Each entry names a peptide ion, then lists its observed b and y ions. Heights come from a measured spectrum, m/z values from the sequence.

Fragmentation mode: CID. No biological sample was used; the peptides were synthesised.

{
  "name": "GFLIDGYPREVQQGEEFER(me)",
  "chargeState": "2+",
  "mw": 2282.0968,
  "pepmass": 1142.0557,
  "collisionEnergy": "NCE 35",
  "data": [[465.25,2.0,"y3"],[594.29,3.0,"y4"],[759.37,2.0,"y12(2+)"],[780.35,2.0,"y6"],[840.90,2.0,"y13(2+)"],[869.41,100.0,"y14(2+)"],[908.41,1.0,"y7"],[926.93,1.0,"y15(2+)"],[1019.53,2.0,"b9"],[1036.47,1.0,"y8"],[1040.01,1.0,"y17(2+)"],[1113.54,3.0,"y18(2+)"],[1247.64,1.0,"b11"],[1264.58,2.0,"y10"],[1375.70,2.0,"b12"],[1503.76,1.0,"b13"],[1689.82,3.0,"b15"],[1818.87,2.0,"b16"]]
}

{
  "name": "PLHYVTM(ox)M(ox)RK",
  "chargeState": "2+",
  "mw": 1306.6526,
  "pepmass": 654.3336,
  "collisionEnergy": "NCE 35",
  "data": [[348.20,16.7,"b3"],[511.27,5.6,"b4"],[549.27,100.0,"y8(2+)"],[581.28,27.8,"b9(2+)"],[597.28,16.7,"y4"],[605.81,27.8,"y9(2+)"],[610.33,55.6,"b5"],[698.33,22.2,"y5"],[797.40,22.2,"y6"],[960.46,27.8,"y7"]]
}

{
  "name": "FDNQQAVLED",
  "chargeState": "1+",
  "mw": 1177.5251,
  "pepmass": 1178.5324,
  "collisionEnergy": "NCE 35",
  "data": [[505.20,3.0,"b4"],[546.28,1.0,"y5"],[633.26,4.0,"b5"],[674.34,2.0,"y6"],[704.30,6.0,"b6"],[802.39,19.0,"y7"],[803.37,19.0,"b7"],[916.45,15.0,"b8"],[1031.46,100.0,"y9"],[1045.49,22.0,"b9"]]
}

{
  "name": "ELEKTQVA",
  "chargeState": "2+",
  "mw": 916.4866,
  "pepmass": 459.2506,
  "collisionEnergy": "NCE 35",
  "data": [[189.12,36.6,"y2"],[243.13,14.6,"b2"],[301.16,2.4,"b5(2+)"],[317.18,48.8,"y3"],[338.19,4.9,"y6(2+)"],[365.19,7.3,"b6(2+)"],[372.18,9.8,"b3"],[394.73,7.3,"y7(2+)"],[414.73,100.0,"b7(2+)"],[418.23,43.9,"y4"],[500.27,4.9,"b4"],[546.32,39.0,"y5"],[601.32,9.8,"b5"],[675.37,29.3,"y6"],[729.38,9.8,"b6"],[828.45,4.9,"b7"]]
}